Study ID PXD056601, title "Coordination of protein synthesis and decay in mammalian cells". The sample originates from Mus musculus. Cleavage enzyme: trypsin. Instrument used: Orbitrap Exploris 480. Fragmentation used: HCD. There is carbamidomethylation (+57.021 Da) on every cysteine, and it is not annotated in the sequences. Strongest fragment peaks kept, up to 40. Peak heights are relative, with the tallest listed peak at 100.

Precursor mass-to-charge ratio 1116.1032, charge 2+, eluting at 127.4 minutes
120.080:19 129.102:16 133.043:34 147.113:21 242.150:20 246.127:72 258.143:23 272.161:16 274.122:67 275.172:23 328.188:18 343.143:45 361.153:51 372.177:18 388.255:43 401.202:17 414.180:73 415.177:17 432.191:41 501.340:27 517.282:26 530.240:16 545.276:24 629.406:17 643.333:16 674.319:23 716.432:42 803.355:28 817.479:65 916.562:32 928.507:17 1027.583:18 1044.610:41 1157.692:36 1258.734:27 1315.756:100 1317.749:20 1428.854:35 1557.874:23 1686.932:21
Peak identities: 147.113 is y1; 275.172 is y2; 388.255 is y3; 501.340 is y4; 629.406 is y5; 716.432 is y6; 817.479 is y7; 1044.610 is y9; 1157.692 is y10; 1258.734 is y11; 1315.756 is y12; 1428.854 is y13; 1557.874 is y14; 1686.932 is y15; 274.122 is b2; 361.153 is b3; 432.191 is b4; 545.276 is b5; 674.319 is b6; 803.355 is b7; 129.102 is y1-H2O; 258.143 is y2-NH3; 1027.583 is y9-NH3; 343.143 is b3-H2O; 414.180 is b4-H2O; 133.043 is a1; 246.127 is a2; 517.282 is a5; 242.150 is internal LQ; 272.161 is internal LSA; 372.177 is internal LEE; 401.202 is internal SALE
Candidate: CLSALEELGTLQVTSQILQK
Reliability: 0.99
Molecular formula: C96H167N25O33S; Error: +1.8 ppm; Matched intensity: 88%; Backbone bonds with an ion: 17 of 19; Organism: Mus musculus